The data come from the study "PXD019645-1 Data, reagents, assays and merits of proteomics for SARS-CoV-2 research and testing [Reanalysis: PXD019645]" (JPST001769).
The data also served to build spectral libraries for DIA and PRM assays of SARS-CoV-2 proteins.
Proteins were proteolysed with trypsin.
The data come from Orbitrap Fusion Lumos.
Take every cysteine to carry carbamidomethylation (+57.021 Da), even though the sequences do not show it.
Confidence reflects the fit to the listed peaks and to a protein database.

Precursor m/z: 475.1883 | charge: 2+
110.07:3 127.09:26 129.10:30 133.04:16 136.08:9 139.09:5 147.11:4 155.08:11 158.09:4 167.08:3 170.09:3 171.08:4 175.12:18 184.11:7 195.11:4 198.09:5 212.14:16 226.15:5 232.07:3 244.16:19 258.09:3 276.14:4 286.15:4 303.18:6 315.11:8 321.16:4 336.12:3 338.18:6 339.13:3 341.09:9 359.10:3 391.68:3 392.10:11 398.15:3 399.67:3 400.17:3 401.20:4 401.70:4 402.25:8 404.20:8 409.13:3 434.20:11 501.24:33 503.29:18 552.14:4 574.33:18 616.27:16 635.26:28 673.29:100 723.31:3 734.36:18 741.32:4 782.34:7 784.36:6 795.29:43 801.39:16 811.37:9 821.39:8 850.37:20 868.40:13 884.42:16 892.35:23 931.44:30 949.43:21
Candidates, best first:
1) GPCCACPK (99%)
Modifications: only the fixed ones
Calculated monoisotopic mass: 948.3616 Da
Explained intensity: 31%
Neutral mass: 948.362 Da
Order not shown by the fragments: C4-A5
Assigned peaks: 127.09 is a(2) | 129.10 is y(1)-H2O | 133.04 is Imm-C(cam) | 147.11 is y(1) | 155.08 is b(2) | 226.15 is y(2)-H2O | 244.16 is y(2) | 315.11 is b(3) | 392.10 is internal-CCA | 398.15 is y(6)²⁺ | 404.20 is y(3) | 552.14 is internal-CCAC | 635.26 is y(5) | 795.29 is y(6) | 892.35 is y(7)